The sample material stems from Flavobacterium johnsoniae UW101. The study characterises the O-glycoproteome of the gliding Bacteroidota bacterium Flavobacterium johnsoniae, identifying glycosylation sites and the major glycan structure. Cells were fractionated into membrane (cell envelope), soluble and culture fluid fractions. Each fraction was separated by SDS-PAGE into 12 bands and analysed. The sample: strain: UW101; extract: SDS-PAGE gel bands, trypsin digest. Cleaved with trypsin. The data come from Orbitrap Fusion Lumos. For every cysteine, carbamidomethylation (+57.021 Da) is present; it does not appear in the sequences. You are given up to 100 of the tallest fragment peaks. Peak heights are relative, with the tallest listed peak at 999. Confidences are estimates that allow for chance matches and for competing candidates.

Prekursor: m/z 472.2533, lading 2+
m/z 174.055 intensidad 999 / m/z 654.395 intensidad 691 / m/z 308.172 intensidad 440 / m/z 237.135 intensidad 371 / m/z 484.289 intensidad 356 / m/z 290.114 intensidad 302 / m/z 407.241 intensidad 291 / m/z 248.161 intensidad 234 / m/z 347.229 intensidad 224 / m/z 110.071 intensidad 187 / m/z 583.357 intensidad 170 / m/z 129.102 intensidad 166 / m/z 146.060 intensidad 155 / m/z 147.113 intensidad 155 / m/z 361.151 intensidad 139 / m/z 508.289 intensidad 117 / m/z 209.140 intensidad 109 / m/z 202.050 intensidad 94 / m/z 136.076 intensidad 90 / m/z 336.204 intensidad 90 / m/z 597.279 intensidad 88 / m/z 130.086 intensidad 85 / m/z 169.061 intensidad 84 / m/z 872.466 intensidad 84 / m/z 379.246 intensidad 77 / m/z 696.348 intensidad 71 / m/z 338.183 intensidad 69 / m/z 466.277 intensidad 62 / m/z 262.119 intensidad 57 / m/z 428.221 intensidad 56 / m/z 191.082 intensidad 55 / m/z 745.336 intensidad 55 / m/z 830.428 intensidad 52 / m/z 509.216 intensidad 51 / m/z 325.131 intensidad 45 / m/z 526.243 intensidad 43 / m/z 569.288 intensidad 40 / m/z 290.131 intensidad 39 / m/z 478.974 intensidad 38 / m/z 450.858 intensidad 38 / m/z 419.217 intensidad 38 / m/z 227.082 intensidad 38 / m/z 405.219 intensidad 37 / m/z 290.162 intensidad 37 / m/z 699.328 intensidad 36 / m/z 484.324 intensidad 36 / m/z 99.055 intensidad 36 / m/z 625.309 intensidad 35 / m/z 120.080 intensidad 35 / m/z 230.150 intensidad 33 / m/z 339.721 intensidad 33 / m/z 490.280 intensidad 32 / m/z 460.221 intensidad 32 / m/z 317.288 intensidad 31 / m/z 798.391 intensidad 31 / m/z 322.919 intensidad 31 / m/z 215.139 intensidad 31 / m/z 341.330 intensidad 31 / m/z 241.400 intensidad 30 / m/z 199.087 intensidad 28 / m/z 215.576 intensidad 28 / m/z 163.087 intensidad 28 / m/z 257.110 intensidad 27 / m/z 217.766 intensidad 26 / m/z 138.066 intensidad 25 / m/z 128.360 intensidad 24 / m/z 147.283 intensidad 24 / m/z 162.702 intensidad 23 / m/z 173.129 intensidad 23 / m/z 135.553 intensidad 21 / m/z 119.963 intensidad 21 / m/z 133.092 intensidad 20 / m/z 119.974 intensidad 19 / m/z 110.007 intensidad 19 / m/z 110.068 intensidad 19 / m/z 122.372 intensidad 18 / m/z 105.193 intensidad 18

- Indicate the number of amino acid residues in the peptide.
  The peptide is 8 residues long.

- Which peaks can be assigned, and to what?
  147.11 is y1+; 248.16 is y2+; 347.23 is y3+; 484.29 is y4+; 583.36 is y5+; 654.40 is y6+; 872.47 is y7+; 290.11 is b2+; 361.15 is b3+; 460.22 is b4+; 597.28 is b5+; 696.35 is b6+; 129.10 is y1-H2O+; 130.09 is y1-NH3+; 230.15 is y2-H2O+; 466.28 is y4-H2O+; 428.22 is y7-NH3++; 262.12 is a2+; 569.29 is a5+; 308.17 is internal AVH; 336.20 is internal VHV; 338.18 is internal HVT; 407.24 is internal AVHV; 526.24 is internal W(+31.99)AVH; 110.07 is imm H

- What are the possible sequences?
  {"AW(+31.99)AVHVTK": "90%"}